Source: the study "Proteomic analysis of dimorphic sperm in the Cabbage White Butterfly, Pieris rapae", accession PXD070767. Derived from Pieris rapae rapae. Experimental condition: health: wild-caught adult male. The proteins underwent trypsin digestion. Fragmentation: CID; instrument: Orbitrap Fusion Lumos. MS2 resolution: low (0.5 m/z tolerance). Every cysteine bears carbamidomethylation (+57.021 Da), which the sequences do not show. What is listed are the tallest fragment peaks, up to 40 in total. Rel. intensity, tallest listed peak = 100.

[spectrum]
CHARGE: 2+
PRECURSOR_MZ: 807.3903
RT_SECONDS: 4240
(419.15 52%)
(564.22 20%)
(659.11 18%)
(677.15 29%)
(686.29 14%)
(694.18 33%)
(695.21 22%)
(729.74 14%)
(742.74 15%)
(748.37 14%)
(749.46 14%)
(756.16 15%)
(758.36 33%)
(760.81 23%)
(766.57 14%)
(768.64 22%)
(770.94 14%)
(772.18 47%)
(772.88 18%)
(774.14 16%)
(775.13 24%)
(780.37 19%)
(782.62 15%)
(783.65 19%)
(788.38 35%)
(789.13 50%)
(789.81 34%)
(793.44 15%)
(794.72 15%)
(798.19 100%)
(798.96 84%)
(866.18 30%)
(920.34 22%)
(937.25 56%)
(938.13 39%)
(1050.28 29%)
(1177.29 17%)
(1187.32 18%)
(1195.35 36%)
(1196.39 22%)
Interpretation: EILAHLAGDCDPFR
P(correct): 99%
Chemical formula: C70H108N20O22S; Precursor error: -0.5 ppm; Residues the ladder does not order: L3-A4, G8-D9, C10-D11, P12-R14
Explained peaks: 419.15: y(3), 694.18: y(5), 866.18: y(7), 937.25: y(8), 1050.28: y(9), 1187.32: y(10), 686.29: y(12)^2, 742.74: y(13)^2, 564.22: b(5), 748.37: b(7), 920.34: b(9), 1195.35: b(11), 798.19: precursor-H2O^2, 938.13: y(8) 13C, 1196.39: b(11) 13C